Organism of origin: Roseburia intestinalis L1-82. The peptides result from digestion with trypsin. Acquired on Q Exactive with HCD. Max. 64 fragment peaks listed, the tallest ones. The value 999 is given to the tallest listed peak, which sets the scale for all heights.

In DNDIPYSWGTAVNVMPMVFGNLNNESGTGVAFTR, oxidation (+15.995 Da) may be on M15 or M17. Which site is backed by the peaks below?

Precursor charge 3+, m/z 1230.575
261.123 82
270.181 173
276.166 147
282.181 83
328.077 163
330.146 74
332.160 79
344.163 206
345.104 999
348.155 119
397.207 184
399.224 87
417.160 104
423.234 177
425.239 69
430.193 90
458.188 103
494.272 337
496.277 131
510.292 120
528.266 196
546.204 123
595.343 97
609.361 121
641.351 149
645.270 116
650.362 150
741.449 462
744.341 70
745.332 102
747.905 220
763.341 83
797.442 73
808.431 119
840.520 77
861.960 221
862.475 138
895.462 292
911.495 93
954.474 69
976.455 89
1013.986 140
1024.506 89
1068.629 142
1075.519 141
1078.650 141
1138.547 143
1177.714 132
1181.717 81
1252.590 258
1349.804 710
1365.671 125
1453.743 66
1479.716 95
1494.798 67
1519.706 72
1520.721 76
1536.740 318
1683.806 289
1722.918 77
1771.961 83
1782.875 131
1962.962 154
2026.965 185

The modification sits at M17, so the peptide is DNDIPYSWGTAVNVMPM(ox)VFGNLNNESGTGVAFTR. M17 accounts for y19++ at 1013.986 and y19+ at 2026.965, which M15 cannot do.

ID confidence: 98%
Peak annotations: internal-PY = 261.123 | y2+ = 276.166 | b3-NH3+ = 328.077 | internal-PYS-H2O = 330.146 | internal-PM(ox)V = 344.163 | b3+ = 345.104 | internal-PYS = 348.155 | y3+ = 423.234 | a4+ = 430.193 | b4+ = 458.188 | y4+ = 494.272 | y6+ = 650.362 | y8+ = 808.431 | y9+ = 895.462 | y19++ = 1013.986 | y10+ = 1024.506 | y11+ = 1138.547 | y12+ = 1252.590 | y13+ = 1365.671 | y14+ = 1479.716 | y15-NH3+ = 1519.706 | y15-NH3+ M+1 = 1520.721 | y15+ = 1536.740 | y16+ = 1683.806 | y17+ = 1782.875 | y19-CH4SO+ = 1962.962 | y19+ = 2026.965